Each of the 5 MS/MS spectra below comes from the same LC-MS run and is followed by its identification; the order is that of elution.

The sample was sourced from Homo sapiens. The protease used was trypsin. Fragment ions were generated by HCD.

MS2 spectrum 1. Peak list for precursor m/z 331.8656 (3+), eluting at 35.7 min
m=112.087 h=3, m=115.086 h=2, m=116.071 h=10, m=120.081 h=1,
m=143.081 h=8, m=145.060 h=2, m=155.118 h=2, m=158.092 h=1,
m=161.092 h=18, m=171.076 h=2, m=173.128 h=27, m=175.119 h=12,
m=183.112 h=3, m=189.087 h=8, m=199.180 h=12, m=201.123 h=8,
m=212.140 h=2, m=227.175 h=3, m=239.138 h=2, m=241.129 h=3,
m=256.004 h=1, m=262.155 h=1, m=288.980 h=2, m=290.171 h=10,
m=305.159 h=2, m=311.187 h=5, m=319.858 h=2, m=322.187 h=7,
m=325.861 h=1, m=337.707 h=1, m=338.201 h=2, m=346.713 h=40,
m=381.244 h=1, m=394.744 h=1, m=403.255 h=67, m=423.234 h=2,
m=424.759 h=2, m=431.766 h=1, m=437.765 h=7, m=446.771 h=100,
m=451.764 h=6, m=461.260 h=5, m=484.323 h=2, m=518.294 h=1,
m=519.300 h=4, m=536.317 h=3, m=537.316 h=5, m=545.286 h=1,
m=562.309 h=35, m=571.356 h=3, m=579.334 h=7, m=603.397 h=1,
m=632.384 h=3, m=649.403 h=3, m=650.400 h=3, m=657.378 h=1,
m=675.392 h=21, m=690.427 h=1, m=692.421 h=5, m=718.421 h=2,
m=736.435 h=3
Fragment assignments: 175.119: y1 +R, 322.187: y2 +F, 579.334: y4 +TR, 290.171: y4++, 692.421: y5 +I, 346.713: y5++, 403.255: y6++ +L, 446.771: y7++ +S, 189.087: b2 +TS, 158.092: y1-NH3, 305.159: y2-NH3, 461.260: y3-NH3, 562.309: y4-NH3, 675.392: y5-NH3, 337.707: y5-H2O++, 338.201: y5-NH3++, 394.744: y6-NH3++, 437.765: y7-H2O++, 171.076: b2-H2O, 161.092: a2, 325.861: prec-H2O+++, 173.128: internal SL-CO, 183.112: internal SL-H2O, 199.180: internal LI-CO, 201.123: internal SL, 227.175: internal LI, 484.323: internal LITR, 112.087: immonium R-NH3, 120.081: immonium F
Proposed sequence: TSLITRFR [0.99]
Mass error: -1.8 ppm

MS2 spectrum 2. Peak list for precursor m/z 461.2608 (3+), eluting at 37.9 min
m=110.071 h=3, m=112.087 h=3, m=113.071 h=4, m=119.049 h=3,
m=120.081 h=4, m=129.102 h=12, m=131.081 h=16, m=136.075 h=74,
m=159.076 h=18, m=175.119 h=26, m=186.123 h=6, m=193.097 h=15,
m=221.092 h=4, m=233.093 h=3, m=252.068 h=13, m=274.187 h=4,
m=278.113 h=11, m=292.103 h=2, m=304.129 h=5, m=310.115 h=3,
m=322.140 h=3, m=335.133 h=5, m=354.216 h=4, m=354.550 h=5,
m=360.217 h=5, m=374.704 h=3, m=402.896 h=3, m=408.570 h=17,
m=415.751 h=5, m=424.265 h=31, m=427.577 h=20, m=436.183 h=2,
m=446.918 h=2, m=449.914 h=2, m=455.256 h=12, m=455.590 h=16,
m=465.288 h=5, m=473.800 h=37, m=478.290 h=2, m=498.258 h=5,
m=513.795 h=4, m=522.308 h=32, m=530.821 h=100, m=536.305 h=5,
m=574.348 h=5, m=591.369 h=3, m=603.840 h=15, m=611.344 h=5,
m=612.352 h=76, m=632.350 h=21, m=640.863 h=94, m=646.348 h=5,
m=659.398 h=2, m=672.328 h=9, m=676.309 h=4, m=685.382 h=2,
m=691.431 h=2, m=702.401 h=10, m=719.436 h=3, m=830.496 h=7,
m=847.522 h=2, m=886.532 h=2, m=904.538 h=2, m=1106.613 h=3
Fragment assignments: 175.119: y1 +R, 478.290: y3 +FR, 591.369: y4 +L, 719.436: y5 +Q, 360.217: y5++, 847.522: y6 +K, 424.265: y6++, 473.800: y7++ +V, 530.821: y8++ +N, 354.216: y8+++, 612.352: y9++ +Y, 408.570: y9+++, 640.863: y10++ +G, 427.577: y10+++, 159.076: b2 +TG, 322.140: b3 +Y, 436.183: b4 +N, 574.348: y4-NH3, 702.401: y5-NH3, 830.496: y6-NH3, 415.751: y6-NH3++, 465.288: y7-NH3++, 522.308: y8-NH3++, 603.840: y9-NH3++, 632.350: y10-NH3++, 304.129: b3-H2O, 131.081: a2, 455.256: prec-H2O+++, 455.590: prec-NH3+++, 193.097: internal GY-CO, 221.092: internal GY, 278.113: internal YN, 335.133: internal GYN, 112.087: immonium R-NH3, 120.081: immonium F, 136.075: immonium Y, 354.550: y8+++ isotope
Proposed sequence: TGYNVKQLFRR [0.99]
Mass error: -1.5 ppm
From protein: Ras-related protein Rab-6B (RAB6B, Q9NRW1)

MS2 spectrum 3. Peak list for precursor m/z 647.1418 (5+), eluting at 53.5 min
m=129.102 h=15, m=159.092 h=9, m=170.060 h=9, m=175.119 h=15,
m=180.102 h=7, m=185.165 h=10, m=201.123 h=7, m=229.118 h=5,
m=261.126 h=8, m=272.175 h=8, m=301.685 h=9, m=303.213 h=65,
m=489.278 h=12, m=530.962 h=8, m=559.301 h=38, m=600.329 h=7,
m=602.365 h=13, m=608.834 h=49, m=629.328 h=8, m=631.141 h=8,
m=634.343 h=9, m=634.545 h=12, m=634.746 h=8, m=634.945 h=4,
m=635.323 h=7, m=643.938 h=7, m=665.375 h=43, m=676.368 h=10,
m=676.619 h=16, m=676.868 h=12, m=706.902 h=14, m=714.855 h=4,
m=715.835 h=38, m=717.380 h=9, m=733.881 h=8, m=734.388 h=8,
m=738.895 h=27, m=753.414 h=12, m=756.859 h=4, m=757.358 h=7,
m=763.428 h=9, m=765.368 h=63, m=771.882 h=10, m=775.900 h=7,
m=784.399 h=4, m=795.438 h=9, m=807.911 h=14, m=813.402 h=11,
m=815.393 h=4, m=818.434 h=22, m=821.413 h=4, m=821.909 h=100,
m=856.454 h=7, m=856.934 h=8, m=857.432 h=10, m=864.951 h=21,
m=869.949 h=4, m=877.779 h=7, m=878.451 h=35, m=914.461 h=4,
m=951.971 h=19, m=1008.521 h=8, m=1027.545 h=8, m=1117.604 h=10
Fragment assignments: 175.119: y1 +R, 303.213: y2 +K, 489.278: y4 +AD, 602.365: y5 +L, 301.685: y5++, 717.380: y6 +D, 818.434: y7 +T, 1117.604: y10 +GNK, 559.301: y10++, 608.834: y11++ +V, 665.375: y12++ +L, 738.895: y13++ +M[Oxidation], 795.438: y14++ +I, 715.835: b12++, 765.368: b13++ +V, 821.909: b14++ +I, 878.451: b15++ +I, 951.971: b16++ +M[Oxidation], 1008.521: b17++ +L, 756.859: b13-NH3++, 813.402: b14-NH3++, 869.949: b15-NH3++, 272.175: a2, 634.343: prec-CH4SO^5, 201.123: internal ID-CO, 229.118: internal ID, 261.126: internal IM[Oxidation], 159.092: immonium W, 634.545: prec-CH4SO^5 isotope, 634.746: prec-CH4SO^5 2nd isotope, 634.945: prec-CH4SO^5 3rd isotope, 757.358: b13-NH3++ isotope
Proposed sequence: WIDDVRTERGSDVIIM[Oxidation]LVGNKTDLADKR [0.90]
Mass error: +0.3 ppm

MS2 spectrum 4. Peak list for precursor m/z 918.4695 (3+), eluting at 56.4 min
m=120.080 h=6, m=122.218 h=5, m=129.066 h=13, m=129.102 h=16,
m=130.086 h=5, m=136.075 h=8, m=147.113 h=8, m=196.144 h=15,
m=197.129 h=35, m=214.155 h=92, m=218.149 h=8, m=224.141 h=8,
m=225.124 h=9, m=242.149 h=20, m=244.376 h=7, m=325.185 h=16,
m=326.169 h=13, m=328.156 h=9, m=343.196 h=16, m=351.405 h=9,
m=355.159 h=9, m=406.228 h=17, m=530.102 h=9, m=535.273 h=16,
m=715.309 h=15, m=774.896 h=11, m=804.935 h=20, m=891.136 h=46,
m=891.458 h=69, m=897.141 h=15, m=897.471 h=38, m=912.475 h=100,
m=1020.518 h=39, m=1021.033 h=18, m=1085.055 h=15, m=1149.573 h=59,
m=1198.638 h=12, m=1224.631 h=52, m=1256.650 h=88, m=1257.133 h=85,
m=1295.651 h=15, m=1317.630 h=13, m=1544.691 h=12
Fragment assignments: 147.113: y1 +K, 218.149: y2 +A, 406.228: y4 +TS, 535.273: y5 +E, 1020.518: y18++, 1085.055: y19++ +E, 1149.573: y20++ +E, 1256.650: y22++ +TI, 242.149: b2 +QI, 343.196: b3 +T, 129.102: y1-H2O, 130.086: y1-NH3, 1224.631: y11-NH3, 224.141: b2-H2O, 225.124: b2-NH3, 325.185: b3-H2O, 326.169: b3-NH3, 897.471: b16-H2O++, 1295.651: b23-NH3++, 214.155: a2, 897.141: prec-CH4SO+++, 912.475: prec-H2O+++, 120.080: immonium F
Proposed sequence: QITIEEGEQRAKELSVM[Oxidation]FIETSAK [0.90]
Mass error: -3.1 ppm
From protein: Ras-related protein Rab-6B (RAB6B, Q9NRW1)

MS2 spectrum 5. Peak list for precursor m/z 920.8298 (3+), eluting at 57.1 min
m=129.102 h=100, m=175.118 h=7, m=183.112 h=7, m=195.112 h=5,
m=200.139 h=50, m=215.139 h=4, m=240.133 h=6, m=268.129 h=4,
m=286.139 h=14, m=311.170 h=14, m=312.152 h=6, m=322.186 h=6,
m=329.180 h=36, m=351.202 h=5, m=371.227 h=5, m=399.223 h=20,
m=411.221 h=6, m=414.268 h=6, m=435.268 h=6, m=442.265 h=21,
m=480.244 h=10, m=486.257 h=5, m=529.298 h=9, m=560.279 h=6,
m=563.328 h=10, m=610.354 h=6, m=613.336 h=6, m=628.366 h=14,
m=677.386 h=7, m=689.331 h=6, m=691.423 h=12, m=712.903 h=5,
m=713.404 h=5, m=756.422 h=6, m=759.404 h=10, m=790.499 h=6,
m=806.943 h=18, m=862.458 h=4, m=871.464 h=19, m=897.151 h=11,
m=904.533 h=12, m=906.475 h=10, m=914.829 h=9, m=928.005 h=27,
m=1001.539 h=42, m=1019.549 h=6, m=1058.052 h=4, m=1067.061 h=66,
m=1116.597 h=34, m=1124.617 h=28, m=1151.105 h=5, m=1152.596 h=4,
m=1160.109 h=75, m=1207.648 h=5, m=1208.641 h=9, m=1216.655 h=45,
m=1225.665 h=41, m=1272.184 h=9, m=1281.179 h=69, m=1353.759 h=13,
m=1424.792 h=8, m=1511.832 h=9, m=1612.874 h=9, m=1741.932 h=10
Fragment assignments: 175.118: y1 +R, 322.186: y2 +F, 435.268: y3 +L, 563.328: y4 +Q, 691.423: y5 +K, 904.533: y7 +NV, 1124.617: y9 +GY, 1225.665: y10 +T, 613.336: y10++, 1353.759: y11 +K, 677.386: y11++, 1424.792: y12 +A, 712.903: y12++, 1511.832: y13 +S, 756.422: y13++, 1612.874: y14 +T, 806.943: y14++, 1741.932: y15 +E, 871.464: y15++, 928.005: y16++ +I, 1001.539: y17++ +F, 1067.061: y18++ +M, 1116.597: y19++ +V, 1160.109: y20++ +S, 1216.655: y21++ +L, 1281.179: y22++ +E, 897.151: y23+++ +K, 200.139: b2 +AK, 329.180: b3 +E, 442.265: b4 +L, 529.298: b5 +S, 628.366: b6 +V, 759.404: b7 +M, 906.475: b8 +F, 1019.549: b9 +I, 1207.648: y10-H2O, 1208.641: y10-NH3, 862.458: y15-H2O++, 1058.052: y18-H2O++, 1151.105: y20-H2O++, 183.112: b2-NH3, 311.170: b3-H2O, 312.152: b3-NH3, 610.354: b6-H2O, 414.268: a4, 914.829: prec-H2O+++, 371.227: internal KEL, 713.404: y12++ isotope
Proposed sequence: AKELSVMFIETSAKTGYNVKQLFR [0.99]
Mass error: -0.2 ppm
From protein: Ras-related protein Rab-6B (RAB6B, Q9NRW1)